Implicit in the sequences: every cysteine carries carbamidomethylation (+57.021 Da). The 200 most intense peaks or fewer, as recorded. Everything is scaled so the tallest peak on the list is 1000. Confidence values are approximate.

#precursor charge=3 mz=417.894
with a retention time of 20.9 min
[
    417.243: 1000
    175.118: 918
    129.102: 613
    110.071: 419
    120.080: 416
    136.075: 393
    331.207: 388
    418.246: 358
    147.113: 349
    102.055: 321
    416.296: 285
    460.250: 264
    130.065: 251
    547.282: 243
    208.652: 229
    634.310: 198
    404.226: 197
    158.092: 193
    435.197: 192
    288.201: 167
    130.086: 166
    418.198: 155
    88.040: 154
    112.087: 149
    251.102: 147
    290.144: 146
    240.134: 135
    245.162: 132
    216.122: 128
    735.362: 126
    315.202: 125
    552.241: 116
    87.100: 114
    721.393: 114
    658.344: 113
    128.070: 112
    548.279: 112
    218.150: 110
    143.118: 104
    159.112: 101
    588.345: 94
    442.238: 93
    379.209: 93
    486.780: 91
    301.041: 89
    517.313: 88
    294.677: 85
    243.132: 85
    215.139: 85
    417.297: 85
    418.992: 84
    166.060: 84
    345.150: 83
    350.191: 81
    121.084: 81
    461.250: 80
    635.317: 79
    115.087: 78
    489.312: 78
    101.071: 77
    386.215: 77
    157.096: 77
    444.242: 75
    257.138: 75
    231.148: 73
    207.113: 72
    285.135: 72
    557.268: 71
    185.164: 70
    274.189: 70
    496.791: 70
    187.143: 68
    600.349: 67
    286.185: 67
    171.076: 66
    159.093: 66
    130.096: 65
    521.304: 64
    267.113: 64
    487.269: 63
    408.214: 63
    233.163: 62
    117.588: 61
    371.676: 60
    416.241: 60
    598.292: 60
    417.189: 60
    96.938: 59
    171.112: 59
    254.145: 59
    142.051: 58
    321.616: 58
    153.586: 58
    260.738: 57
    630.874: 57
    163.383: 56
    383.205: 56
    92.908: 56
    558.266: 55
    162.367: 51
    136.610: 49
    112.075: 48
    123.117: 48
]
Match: KQFITSSEGVR, probability 0.99
PTMs: none; Theoretical neutral mass: 1250.6619 Da; Explained intensity: 29%; Bond coverage: 8 of 10; Protein's organism: Nitrospira moscoviensis; Measured neutral mass: 1250.660 Da; Order taken from the database: K1-F3
Assignments: [(175.118, "y1"), (120.080, "b2-H2O++"), (331.207, "y3"), (102.055, "Imm-E"), (460.250, "y4"), (547.282, "y5"), (634.310, "y6"), (404.226, "b3"), (158.092, "y1-NH3"), (112.087, "Imm-R-NH3"), (240.134, "b2-NH3"), (735.362, "y7"), (442.238, "y4-H2O"), (517.313, "b4"), (461.250, "y4 isotope"), (635.317, "y6 isotope"), (101.071, "Imm-Q"), (386.215, "b3-H2O"), (274.189, "y2"), (600.349, "b5-H2O")]

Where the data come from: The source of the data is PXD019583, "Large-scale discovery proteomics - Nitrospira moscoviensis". Organism(s): Nitrospira moscoviensis. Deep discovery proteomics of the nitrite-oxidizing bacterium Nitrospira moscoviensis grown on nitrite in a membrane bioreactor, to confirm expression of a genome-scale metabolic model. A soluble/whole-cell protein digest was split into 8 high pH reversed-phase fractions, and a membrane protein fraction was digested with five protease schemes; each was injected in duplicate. Enzyme used for proteolysis: trypsin. MS instrument: Q Exactive.